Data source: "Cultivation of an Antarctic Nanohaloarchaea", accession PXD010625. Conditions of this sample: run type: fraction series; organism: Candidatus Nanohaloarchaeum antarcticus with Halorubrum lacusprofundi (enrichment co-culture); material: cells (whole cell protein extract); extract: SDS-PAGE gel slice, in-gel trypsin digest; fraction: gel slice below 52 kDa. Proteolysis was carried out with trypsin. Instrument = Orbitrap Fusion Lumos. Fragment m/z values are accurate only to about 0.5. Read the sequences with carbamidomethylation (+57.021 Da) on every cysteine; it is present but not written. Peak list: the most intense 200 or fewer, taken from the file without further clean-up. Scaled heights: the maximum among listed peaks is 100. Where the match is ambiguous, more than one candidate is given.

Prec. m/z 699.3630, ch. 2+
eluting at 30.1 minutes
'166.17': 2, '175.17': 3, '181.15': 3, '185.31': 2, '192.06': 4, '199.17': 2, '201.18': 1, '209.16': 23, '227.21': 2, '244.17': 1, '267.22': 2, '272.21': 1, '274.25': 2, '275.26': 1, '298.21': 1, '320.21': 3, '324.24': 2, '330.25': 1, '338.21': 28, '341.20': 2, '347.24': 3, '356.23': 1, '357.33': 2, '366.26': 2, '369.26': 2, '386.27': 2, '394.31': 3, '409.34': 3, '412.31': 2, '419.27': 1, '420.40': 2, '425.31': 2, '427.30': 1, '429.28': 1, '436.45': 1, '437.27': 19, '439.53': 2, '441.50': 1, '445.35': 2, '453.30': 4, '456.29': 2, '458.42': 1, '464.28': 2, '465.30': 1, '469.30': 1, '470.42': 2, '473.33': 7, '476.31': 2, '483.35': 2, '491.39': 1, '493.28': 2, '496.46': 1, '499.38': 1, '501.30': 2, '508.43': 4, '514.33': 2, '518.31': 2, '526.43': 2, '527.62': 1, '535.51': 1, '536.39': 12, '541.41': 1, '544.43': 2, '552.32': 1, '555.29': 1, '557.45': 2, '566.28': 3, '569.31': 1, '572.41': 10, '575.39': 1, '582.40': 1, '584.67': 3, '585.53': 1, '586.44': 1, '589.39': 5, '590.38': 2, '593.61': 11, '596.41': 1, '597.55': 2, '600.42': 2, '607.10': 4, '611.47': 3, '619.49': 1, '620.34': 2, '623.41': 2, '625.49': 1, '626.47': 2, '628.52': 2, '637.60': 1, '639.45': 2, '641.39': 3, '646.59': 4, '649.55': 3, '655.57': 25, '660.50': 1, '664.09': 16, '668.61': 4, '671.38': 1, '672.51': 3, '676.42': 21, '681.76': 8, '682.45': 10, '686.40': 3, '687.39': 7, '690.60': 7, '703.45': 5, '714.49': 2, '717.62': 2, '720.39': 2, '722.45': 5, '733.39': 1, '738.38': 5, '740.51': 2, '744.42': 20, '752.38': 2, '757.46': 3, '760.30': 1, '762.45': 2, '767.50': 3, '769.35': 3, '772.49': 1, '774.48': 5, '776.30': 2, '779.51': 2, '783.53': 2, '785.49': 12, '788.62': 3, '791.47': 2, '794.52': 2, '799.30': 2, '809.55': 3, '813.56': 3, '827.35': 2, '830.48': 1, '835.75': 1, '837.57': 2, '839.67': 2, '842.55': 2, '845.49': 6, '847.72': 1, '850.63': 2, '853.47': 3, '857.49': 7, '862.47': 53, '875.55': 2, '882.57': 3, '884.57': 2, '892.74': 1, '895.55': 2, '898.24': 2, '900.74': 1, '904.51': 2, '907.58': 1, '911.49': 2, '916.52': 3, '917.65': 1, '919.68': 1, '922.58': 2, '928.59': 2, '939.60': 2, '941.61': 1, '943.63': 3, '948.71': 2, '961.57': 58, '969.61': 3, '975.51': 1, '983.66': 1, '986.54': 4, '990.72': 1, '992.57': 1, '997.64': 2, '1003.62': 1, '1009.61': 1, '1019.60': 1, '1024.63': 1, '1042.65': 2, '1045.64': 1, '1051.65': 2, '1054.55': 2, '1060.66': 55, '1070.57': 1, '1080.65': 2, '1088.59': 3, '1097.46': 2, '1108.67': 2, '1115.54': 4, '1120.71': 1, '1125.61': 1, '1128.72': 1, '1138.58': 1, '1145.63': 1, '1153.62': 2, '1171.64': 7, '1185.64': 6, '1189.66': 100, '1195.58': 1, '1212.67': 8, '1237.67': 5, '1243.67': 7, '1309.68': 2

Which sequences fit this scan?
* AHEVVWSIEATR | 99%

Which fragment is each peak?
y(1) 175.17; a(2) 181.15; b(2) 209.16; b(3)-H2O 320.21; b(3) 338.21; y(3) 347.24; a(4) 409.34; b(4) 437.27; y(4) 476.31; a(5) 508.43; b(5) 536.39; y(5)-NH3 572.41; y(5) 589.39; y(5) M+1 590.38; y(11)++ 664.09; y(6) 676.42; b(6) 722.45; b(7)-H2O 791.47; b(7) 809.55; y(7)-NH3 845.49; y(7) 862.47; y(8)-H2O 943.63; y(8) 961.57; b(9) 1051.65; y(9) 1060.66; y(10)-H2O 1171.64; y(10) 1189.66

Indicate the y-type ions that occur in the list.
y1, y3, y4, y5, y6, y7, y8, y9, y10 and y11.

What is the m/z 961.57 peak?
For m/z 961.57, the assignment is y(8): the last 8 residues (VWSIEATR), charge 1+.